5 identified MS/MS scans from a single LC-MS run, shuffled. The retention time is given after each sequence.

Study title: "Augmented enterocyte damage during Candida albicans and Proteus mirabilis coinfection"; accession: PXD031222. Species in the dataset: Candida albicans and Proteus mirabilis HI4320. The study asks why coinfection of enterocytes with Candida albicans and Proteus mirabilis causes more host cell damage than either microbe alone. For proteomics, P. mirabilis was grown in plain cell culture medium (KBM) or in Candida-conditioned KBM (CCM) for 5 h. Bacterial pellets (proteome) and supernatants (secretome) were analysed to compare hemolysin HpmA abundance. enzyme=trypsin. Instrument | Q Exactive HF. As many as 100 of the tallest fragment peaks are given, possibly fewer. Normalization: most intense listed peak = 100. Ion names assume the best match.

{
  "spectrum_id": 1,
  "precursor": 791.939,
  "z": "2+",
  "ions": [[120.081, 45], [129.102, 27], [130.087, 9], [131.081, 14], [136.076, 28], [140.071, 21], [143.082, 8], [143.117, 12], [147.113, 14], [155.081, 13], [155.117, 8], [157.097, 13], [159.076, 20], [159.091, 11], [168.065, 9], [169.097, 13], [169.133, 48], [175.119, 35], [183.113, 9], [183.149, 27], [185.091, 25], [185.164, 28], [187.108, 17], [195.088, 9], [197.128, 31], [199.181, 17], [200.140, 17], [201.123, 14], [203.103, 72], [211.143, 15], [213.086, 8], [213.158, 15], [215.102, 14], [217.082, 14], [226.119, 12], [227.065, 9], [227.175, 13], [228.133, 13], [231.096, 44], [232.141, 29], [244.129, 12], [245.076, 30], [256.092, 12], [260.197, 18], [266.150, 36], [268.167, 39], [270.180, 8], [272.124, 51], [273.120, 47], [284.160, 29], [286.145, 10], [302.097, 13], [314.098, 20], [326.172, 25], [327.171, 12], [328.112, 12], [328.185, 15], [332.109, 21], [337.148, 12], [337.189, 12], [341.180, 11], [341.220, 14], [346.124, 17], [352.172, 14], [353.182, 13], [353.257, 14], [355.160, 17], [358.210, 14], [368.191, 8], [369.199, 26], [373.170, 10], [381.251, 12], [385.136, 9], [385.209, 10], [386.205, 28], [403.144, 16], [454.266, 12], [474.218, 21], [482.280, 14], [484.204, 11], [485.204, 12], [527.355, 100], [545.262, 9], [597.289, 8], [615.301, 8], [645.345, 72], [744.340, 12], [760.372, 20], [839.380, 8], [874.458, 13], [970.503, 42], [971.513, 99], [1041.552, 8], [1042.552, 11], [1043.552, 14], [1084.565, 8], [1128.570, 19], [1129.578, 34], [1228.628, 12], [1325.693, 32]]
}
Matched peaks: [(147.113, "y1 +K"), (260.197, "y2 +L"), (527.355, "y5 +PGL"), (971.513, "y9"), (159.076, "b2 +SA"), (273.120, "b3 +N"), (386.205, "b4 +L"), (129.102, "y1-H2O"), (130.087, "y1-NH3"), (256.092, "b3-NH3"), (368.191, "b4-H2O"), (131.081, "a2"), (358.210, "a4")]
Peptide: SANLLLVDDDPGLLK [0.99]
Looks chimeric with: TEDGVLVDESPVSAPLDYLHGR (3+, m/z 790.39): y1 175.119, b2 231.096, y2 232.141, b3 346.124, y3 369.199, b4 403.144, y4 482.280, b6 615.301, y5 645.345, y6 760.372, y9 1041.552
Recorded at 139.9 min

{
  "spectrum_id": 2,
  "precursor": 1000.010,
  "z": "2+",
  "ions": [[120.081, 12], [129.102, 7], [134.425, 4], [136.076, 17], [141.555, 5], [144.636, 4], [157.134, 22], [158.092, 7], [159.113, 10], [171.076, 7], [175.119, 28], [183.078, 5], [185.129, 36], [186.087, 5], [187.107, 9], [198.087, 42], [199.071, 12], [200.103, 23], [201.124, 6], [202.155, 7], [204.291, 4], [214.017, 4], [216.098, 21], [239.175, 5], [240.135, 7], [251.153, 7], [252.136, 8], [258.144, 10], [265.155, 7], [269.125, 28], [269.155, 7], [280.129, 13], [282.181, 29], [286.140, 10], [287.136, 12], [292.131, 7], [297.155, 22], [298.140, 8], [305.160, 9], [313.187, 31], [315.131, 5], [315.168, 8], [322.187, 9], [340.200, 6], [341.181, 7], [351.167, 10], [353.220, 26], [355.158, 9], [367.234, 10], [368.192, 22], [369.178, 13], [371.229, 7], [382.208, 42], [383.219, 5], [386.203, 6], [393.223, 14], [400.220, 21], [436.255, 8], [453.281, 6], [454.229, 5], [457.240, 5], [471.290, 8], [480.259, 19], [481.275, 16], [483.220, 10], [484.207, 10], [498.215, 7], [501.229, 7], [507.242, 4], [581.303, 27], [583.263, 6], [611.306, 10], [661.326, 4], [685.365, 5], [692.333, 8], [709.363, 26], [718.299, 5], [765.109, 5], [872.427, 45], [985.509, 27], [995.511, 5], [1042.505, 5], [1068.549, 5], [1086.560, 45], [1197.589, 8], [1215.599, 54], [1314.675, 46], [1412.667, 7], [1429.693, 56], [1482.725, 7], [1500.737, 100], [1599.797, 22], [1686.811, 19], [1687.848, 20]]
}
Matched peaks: [(175.119, "y1 +R"), (322.187, "y2 +F"), (393.223, "y3 +A"), (480.259, "y4 +S"), (581.303, "y5 +T"), (709.363, "y6 +Q"), (872.427, "y7 +Y"), (985.509, "y8 +L"), (1086.560, "y9 +T"), (1215.599, "y10 +E"), (1314.675, "y11 +V"), (1429.693, "y12 +D"), (1500.737, "y13 +A"), (1599.797, "y14 +V"), (1686.811, "y15 +S"), (185.129, "b2 +LA"), (313.187, "b3 +Q"), (400.220, "b4 +S"), (158.092, "y1-NH3"), (305.160, "y2-NH3"), (692.333, "y6-NH3"), (1068.549, "y9-H2O"), (1197.589, "y10-H2O"), (1412.667, "y12-NH3"), (1482.725, "y13-H2O"), (382.208, "b4-H2O"), (481.275, "b5-H2O"), (157.134, "a2"), (159.113, "internal SV-CO"), (187.107, "internal SV"), (198.087, "internal QS-H2O"), (200.103, "internal AQ"), (216.098, "internal QS"), (240.135, "internal SVA-H2O"), (258.144, "internal SVA"), (269.125, "internal AQS-H2O"), (286.140, "internal VAD"), (287.136, "internal AQS"), (292.131, "internal YQ"), (297.155, "internal QSV-H2O"), (315.168, "internal QSV"), (386.203, "internal AQSV"), (507.242, "internal ETLY"), (120.081, "immonium F"), (136.076, "immonium Y")]
Peptide: LAQSVADVETLYQTSAFR [0.99]
Recorded at 139.4 min

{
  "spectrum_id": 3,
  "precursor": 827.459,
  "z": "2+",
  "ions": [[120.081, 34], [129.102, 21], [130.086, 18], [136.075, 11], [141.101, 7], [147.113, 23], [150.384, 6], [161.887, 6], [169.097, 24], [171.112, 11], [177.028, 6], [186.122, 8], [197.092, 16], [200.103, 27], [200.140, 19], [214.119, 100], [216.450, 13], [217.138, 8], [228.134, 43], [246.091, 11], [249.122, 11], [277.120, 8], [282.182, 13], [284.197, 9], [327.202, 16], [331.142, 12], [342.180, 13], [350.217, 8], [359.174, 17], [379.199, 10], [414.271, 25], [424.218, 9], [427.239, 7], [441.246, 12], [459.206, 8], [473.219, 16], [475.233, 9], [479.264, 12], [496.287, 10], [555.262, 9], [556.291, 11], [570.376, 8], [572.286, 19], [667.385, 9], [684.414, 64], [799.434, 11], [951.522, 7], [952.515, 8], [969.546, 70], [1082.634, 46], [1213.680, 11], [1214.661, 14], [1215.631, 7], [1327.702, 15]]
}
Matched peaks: [(147.113, "y1 +K"), (414.271, "y4 +PAV"), (570.376, "y5 +R"), (684.414, "y6 +N"), (799.434, "y7 +D"), (969.546, "y9 +GL"), (1082.634, "y10 +I"), (1213.680, "y11 +M"), (1327.702, "y12 +N"), (214.119, "b2 +VN"), (327.202, "b3 +L"), (441.246, "b4 +N"), (572.286, "b5 +M"), (129.102, "y1-H2O"), (130.086, "y1-NH3"), (667.385, "y6-NH3"), (952.515, "y9-NH3"), (197.092, "b2-NH3"), (424.218, "b4-NH3"), (555.262, "b5-NH3"), (186.122, "a2"), (141.101, "internal PA-CO"), (169.097, "internal PA"), (171.112, "internal IG"), (200.140, "internal NL-CO"), (228.134, "internal NL"), (246.091, "internal NM"), (284.197, "internal IGL"), (359.174, "internal LNM"), (473.219, "internal NLNM")]
Peptide: VNLNMIGLDNRPAVK [0.99]
Recorded at 75.5 min

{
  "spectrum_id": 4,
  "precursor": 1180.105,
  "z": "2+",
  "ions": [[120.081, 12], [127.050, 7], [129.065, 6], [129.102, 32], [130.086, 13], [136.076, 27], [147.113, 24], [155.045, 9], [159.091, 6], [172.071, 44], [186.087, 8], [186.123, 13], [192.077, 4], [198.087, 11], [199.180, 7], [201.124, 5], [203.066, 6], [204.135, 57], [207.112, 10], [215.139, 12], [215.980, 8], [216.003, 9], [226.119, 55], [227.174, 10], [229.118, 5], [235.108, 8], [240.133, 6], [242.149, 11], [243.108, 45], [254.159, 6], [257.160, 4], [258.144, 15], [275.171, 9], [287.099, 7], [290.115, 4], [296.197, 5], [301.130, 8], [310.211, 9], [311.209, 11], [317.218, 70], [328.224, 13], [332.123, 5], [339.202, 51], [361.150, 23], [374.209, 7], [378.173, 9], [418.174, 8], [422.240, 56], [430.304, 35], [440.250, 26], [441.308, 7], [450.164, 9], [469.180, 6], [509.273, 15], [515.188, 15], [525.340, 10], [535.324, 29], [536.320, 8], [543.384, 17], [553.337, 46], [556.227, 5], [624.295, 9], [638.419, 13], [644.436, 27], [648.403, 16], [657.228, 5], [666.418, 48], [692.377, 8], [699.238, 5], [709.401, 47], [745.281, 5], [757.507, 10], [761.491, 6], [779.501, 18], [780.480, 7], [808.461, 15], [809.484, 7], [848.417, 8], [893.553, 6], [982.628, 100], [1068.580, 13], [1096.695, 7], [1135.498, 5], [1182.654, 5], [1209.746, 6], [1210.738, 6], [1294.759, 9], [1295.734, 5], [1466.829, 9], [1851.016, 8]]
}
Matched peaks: [(147.113, "y1 +K"), (204.135, "y2 +G"), (317.218, "y3 +L"), (430.304, "y4 +I"), (543.384, "y5 +L"), (644.436, "y6 +T"), (757.507, "y7 +L"), (982.628, "y9 +PQ"), (1209.746, "y11 +NI"), (172.071, "b2 +GN"), (243.108, "b3 +A"), (129.102, "y1-H2O"), (130.086, "y1-NH3"), (186.123, "y2-H2O"), (155.045, "b2-NH3"), (287.099, "internal GND"), (310.211, "internal LTL-H2O"), (328.224, "internal LTL"), (339.202, "internal IPQ"), (440.250, "internal PQLT"), (441.308, "internal LTLI"), (450.164, "internal YGND"), (553.337, "internal PQLTL"), (666.418, "internal PQLTLI"), (136.076, "immonium Y"), (159.091, "immonium W")]
Peptide: GNAYGNDSGQWNIPQLTLILGK [0.99]
Looks chimeric with: RPQVLDVPYLLSIQLDSFQK (2+, m/z 1180.16): b2 254.159, y2 275.171, y3 422.240, y4 509.273, y5 624.295, b6 709.401, b7 808.461, b9 1068.580
Recorded at 164.2 min

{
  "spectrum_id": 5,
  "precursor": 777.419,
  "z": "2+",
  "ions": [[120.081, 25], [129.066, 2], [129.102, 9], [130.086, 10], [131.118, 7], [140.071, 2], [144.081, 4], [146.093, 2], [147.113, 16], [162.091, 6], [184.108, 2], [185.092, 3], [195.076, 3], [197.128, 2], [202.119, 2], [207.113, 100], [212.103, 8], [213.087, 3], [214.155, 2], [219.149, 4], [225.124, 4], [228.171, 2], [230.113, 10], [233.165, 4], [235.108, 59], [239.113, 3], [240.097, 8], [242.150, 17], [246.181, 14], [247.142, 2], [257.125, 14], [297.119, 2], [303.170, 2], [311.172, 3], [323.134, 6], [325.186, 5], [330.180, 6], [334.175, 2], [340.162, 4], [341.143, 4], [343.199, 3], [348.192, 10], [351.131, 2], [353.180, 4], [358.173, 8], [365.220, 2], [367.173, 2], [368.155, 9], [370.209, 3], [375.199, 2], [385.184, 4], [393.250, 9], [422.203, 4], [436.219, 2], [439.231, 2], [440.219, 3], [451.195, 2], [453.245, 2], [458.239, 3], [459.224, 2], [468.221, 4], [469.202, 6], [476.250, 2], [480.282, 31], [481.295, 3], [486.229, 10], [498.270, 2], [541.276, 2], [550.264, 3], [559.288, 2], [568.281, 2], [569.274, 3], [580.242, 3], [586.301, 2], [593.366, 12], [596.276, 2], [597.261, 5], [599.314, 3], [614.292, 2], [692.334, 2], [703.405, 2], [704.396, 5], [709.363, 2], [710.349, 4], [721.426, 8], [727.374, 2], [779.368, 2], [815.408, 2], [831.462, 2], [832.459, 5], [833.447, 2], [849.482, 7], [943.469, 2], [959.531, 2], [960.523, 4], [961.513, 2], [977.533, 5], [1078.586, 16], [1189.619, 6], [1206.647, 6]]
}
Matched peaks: [(147.113, "y1 +K"), (246.181, "y2 +V"), (393.250, "y3 +F"), (480.282, "y4 +S"), (593.366, "y5 +I"), (721.426, "y6 +Q"), (849.482, "y7 +Q"), (977.533, "y8 +Q"), (1078.586, "y9 +T"), (1206.647, "y10 +Q"), (235.108, "b2 +SF"), (348.192, "b3 +I"), (476.250, "b4 +Q"), (129.102, "y1-H2O"), (130.086, "y1-NH3"), (228.171, "y2-H2O"), (704.396, "y6-NH3"), (832.459, "y7-NH3"), (959.531, "y8-H2O"), (960.523, "y8-NH3"), (1189.619, "y10-NH3"), (330.180, "b3-H2O"), (458.239, "b4-H2O"), (459.224, "b4-NH3"), (559.288, "b5-H2O"), (815.408, "b7-H2O"), (943.469, "b8-H2O"), (207.113, "a2"), (202.119, "internal QT-CO"), (212.103, "internal QT-H2O"), (214.155, "internal IQ-CO"), (219.149, "internal FV-CO"), (230.113, "internal QT"), (242.150, "internal IQ"), (247.142, "internal FV"), (257.125, "internal QQ"), (325.186, "internal IQT-H2O"), (334.175, "internal SFV"), (340.162, "internal QTQ-H2O"), (343.199, "internal IQT"), (358.173, "internal QTQ"), (370.209, "internal QQI"), (385.184, "internal QQQ"), (486.229, "internal QTQQ"), (498.270, "internal QQQI"), (120.081, "immonium F")]
Peptide: SFIQTQQQISFVK [0.99]
Recorded at 88.0 min